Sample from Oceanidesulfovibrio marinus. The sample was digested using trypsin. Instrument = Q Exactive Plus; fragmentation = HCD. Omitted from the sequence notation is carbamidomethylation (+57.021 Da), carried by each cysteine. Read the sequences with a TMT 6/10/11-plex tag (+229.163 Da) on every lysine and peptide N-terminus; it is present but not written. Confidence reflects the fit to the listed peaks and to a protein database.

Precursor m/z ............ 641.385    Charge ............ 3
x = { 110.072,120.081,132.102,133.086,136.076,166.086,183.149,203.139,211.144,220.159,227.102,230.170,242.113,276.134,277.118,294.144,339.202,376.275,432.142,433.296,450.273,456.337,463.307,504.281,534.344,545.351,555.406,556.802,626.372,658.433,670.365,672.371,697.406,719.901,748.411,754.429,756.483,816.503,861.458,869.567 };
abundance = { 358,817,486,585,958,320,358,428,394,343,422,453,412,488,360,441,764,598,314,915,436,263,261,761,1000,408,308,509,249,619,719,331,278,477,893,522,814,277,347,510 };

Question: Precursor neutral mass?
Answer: 1921.133 Da, found by subtracting 1.00728 from the m/z and multiplying the difference by 3.

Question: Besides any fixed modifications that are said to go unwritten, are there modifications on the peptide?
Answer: No modification to report.

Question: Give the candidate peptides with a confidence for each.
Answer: IIVSNLLDAGYTGK (prob. 0.99)

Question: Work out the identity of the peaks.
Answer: 534.34 [y3+] | 136.08 [imm(Y)] | 433.30 [y2+] | 756.48 [b5+] | 376.28 [y1+] | 754.43 [y5+] | 869.57 [b6+] | 230.17 [whole tag] | 555.41 [b3+] | 697.41 [y4+] | 456.34 [b2+]

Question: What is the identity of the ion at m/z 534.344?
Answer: m/z: 534.344 | Ion: y3+ | Description: the last 3 residues (TGK), charge 1+

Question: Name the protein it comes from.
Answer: CoA-binding protein (E8L03_07870, A0ABX6NE19), residues 31 to 44; number of other genes with the same peptide: 1.

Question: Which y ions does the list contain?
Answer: y1, y2, y3, y4 and y5.

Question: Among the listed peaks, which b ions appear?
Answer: b2, b3, b5 and b6.